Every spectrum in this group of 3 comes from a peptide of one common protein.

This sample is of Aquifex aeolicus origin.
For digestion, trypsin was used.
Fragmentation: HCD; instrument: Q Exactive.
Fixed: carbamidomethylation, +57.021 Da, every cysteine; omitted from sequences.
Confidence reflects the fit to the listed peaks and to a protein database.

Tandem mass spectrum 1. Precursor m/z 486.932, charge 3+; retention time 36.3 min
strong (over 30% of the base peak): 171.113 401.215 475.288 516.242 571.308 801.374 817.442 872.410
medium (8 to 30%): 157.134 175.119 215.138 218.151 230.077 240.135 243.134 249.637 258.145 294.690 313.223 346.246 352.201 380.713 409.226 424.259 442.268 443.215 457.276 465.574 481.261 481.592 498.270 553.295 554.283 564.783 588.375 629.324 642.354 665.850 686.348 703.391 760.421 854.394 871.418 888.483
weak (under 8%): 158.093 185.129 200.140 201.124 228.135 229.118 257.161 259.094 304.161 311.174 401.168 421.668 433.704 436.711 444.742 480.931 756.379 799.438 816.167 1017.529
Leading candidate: KALEEAGGDIEKAK (confidence 0.90); or KALEEAGGDLEKAK (confidence 0.10)
Leucine and isoleucine cannot be told apart here.
Ions assigned for the first candidate: {"y2": 218.151, "y3": 346.246, "y4": 475.288, "y5": 588.375, "y5^2": 294.690, "y6": 703.391, "y6^2": 352.201, "y7": 760.421, "y7^2": 380.713, "y8": 817.442, "y8^2": 409.226, "y9": 888.483, "y9^2": 444.742, "y10": 1017.529, "y13^2": 665.850, "b2": 200.140, "b3": 313.223, "b4": 442.268, "b5": 571.308, "b6": 642.354, "b8": 756.379, "b9": 871.418, "y2-NH3": 201.124, "y4-H2O": 457.276, "y8-H2O": 799.438, "y11-H2O^2": 564.783, "b4-H2O": 424.259, "b5-H2O": 553.295, "b5-NH3": 554.283, "b9-NH3": 854.394, "prec-H2O^3": 480.931, "prec-NH3^3": 481.261, "internal AL-CO": 157.134, "internal AL": 185.129, "internal LE-CO": 215.138, "internal DI": 229.118, "internal GGD": 230.077, "internal EK-H2O": 240.135, "internal LE": 243.134, "internal EK": 258.145, "internal EE": 259.094, "internal ALEE": 443.215, "prec-NH3^3 M+1": 481.592}

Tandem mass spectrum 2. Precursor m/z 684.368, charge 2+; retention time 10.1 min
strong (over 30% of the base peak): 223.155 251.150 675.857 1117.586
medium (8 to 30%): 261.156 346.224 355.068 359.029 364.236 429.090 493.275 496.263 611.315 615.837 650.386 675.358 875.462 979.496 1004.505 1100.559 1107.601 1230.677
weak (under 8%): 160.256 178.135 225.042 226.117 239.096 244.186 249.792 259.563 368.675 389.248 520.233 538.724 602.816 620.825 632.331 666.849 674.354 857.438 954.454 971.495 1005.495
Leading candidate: HILEKDENKNK (confidence 0.99)
Ions assigned: {"y2": 261.156, "y3": 389.248, "y5": 632.331, "y7": 875.462, "y8": 1004.505, "y9": 1117.586, "y10": 1230.677, "y10^2": 615.837, "b2": 251.150, "b3": 364.236, "b4": 493.275, "b8": 979.496, "b9": 1107.601, "b10^2": 611.315, "y7-H2O": 857.438, "y9-NH3": 1100.559, "b3-H2O": 346.224, "a2": 223.155, "prec-H2O^2": 675.358, "prec-NH3^2": 675.857}

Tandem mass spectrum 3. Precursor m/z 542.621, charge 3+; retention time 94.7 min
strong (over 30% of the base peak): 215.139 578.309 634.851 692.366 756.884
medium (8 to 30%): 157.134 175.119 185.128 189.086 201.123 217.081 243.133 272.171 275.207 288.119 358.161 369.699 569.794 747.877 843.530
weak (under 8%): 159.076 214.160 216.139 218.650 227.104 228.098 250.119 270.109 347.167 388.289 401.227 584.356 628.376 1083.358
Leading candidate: IEDIPQEVLERER (confidence 0.99)
Ions assigned: {"y1": 175.119, "y9^2": 578.309, "y10^2": 634.851, "y11^2": 692.366, "y12^2": 756.884, "b2": 243.133, "b3": 358.161, "y9-NH3^2": 569.794, "y12-H2O^2": 747.877, "a2": 215.139}

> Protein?
Elongation factor Ts (tsf, O66930).

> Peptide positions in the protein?
KALEEAGGDIEKAK (26-39), HILEKDENKNK (102-112), IEDIPQEVLERER (207-219).

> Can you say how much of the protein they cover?
They account for 38 of the protein's 290 residues (13%).